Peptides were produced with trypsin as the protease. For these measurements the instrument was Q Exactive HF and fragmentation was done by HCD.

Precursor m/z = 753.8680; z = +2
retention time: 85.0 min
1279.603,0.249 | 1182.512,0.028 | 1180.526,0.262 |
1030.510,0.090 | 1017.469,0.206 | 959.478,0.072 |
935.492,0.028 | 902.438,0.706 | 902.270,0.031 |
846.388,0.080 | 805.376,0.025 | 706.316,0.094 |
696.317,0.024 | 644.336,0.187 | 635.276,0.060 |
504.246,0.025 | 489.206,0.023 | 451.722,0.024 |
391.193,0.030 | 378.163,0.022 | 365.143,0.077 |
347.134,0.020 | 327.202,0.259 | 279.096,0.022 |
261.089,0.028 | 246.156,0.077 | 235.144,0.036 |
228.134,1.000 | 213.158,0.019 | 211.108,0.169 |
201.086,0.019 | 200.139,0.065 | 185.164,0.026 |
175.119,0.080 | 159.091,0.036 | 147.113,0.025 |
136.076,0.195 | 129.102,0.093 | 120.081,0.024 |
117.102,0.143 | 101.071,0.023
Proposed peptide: VQVYDPVAMEEAR (prob. 99%)
Modifications: none
Molecular formula: C65H103N17O22S
Calculated mass: 1505.7184 Da
Error: +2.0 ppm
Share of listed intensity explained: 77%
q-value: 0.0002
Fragment ions:
228.134: b2
902.438: y8
1180.526: y10
327.202: b3
1279.603: y11
1017.469: y9
136.076: Imm-Y
211.108: b2-NH3
706.316: y6
175.119: y1
246.156: y2
200.139: a2
635.276: y5
261.089: int ME
805.376: y7
504.246: y4
451.722: y8++
101.071: Imm-Q
378.163: int VYD
279.096: int YD
201.086: int EA